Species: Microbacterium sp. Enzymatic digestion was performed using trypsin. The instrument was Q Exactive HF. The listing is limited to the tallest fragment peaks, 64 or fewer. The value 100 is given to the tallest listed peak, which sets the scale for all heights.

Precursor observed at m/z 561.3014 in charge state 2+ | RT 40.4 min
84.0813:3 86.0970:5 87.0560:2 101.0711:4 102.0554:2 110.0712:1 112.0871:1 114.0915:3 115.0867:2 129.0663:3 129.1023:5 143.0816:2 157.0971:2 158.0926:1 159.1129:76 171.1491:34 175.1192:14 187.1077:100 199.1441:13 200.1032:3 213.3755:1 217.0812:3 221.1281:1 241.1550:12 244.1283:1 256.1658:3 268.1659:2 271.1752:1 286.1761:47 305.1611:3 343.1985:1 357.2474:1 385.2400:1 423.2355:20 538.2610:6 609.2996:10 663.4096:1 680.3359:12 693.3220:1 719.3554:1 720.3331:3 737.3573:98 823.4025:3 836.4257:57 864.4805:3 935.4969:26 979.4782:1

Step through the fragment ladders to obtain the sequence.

The precursor is at m/z 561.3014, its charge is 2+, and its neutral mass is 1120.588 Da.

Reading the y ions from the C-terminus, with water plus a proton (19.018) as the start:
y1 175.1192: +156.1014 = R
y3 423.2355: +248.1163 = a gap consistent with F + T
y4 538.2610: +115.0255 = D
y5 609.2996: +71.0386 = A
y6 680.3359: +71.0363 = A
y7 737.3573: +57.0214 = G
y8 836.4257: +99.0684 = V
y9 935.4969: +99.0712 = V
What remains between the final y ion and the whole peptide (MH+)? 186.10 = a gap consistent with W, or S + V

b ladder, read from the N-terminal end, beginning with a proton (1.007):
b2 187.1077: +186.1004 = a gap consistent with S + V
b3 286.1761: +99.0684 = V
b4 385.2400: +99.0639 = V

That gives [gap 186.1004]VVGAAD[gap 248.1163]R; these steps do not settle the rest.

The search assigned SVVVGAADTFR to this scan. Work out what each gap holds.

The gap of 186.1004 is SV, calculated 186.100.
The gap of 248.1163 is TF, calculated 248.116.
The whole peptide comes to 1120.588 Da, against 1120.588 measured.

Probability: 0.99
Peaks accounted for:
101.0711,int GA-CO
112.0871,immonium R-NH3
115.0867,int AA-CO
129.0663,int GA
129.1023,int VG-CO
143.0816,int AA
157.0971,int VG
158.0926,y1-NH3
159.1129,a2
171.1491,int VV-CO
175.1192,y1
187.1077,b2
199.1441,int VV
200.1032,int GAA
217.0812,int DT
256.1658,int VVG
268.1659,b3-H2O
286.1761,b3
305.1611,y2-NH3
357.2474,a4
385.2400,b4
423.2355,y3
538.2610,y4
609.2996,y5
680.3359,y6
720.3331,y7-NH3
737.3573,y7
836.4257,y8
935.4969,y9